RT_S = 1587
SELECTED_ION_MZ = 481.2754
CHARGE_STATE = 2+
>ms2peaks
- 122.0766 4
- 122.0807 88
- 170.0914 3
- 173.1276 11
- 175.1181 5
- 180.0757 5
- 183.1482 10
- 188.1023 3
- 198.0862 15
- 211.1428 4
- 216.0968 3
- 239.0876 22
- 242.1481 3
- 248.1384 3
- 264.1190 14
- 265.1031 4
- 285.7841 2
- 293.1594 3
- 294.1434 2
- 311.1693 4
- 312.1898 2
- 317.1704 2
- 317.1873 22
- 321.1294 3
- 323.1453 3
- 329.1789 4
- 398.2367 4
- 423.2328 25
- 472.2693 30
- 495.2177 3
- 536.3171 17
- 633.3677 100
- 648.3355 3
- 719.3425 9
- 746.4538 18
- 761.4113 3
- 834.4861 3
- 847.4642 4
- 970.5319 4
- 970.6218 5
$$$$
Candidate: QSLPITFR
Confidence in the match: very high
Molecular formula: C44H72N12O12 | Calculated monoisotopic mass: 960.5393 Da | Matched intensity: 55% | Organism: Spironucleus salmonicida
Fragment annotation:
m/z 175.1181: y1
m/z 423.2328: y3
m/z 536.3171: y4
m/z 633.3677: y5
m/z 317.1873: y5^2
m/z 746.4538: y6
m/z 216.0968: b2
m/z 329.1789: b3
m/z 198.0862: b2-H2O
m/z 311.1693: b3-H2O
m/z 188.1023: a2
m/z 472.2693: p-H2O^2
m/z 183.1482: internal LP-CO
m/z 211.1428: internal LP
m/z 312.1898: internal PIT

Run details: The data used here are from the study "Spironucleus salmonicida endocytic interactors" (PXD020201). The biological source of the sample is Spironucleus salmonicida. Recorded for this sample: extract: native anti-HA co-immunoprecipitation eluate. Protease used: trypsin. The spectra were recorded on Orbitrap Fusion Lumos.